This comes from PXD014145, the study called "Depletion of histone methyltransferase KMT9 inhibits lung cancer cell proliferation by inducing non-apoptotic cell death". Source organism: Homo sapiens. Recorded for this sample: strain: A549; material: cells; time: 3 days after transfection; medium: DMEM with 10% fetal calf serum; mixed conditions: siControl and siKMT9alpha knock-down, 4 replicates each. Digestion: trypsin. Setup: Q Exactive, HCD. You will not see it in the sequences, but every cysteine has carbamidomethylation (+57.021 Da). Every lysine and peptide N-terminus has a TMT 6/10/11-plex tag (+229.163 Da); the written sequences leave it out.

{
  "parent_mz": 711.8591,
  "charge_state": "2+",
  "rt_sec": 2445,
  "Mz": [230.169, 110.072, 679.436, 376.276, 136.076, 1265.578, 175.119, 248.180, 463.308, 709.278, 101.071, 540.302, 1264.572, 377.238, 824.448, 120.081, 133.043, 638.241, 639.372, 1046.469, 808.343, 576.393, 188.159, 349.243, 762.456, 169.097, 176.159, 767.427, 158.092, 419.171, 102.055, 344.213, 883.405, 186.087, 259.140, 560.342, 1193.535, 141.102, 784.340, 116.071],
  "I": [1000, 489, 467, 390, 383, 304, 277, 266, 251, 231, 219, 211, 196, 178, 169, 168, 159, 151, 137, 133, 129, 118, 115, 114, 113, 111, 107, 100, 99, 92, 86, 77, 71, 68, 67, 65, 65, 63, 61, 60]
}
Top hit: FYVQGYCTR, 0.99
PTMs: only the fixed ones | Molecular formula: C62[13C]4H96N15[15N]O17S | Share of listed intensity explained: 48% | Source protein: Zinc finger CCCH domain-containing protein 8 (ZC3H8, Q8N5P1) | Location: 228-236 | Species: Homo sapiens | Observed mass: 1421.704 Da
Fragment matches:
175.119 y1
784.340 y6
883.405 y7
1046.469 y8
377.238 b1
540.302 b2
639.372 b3
767.427 b4
824.448 b5
158.092 y1-NH3
259.140 y2-NH3
419.171 y3-NH3
349.243 a1
101.071 immonium Q
120.081 immonium F
133.043 immonium C(cam)
136.076 immonium Y
230.169 cleaved tag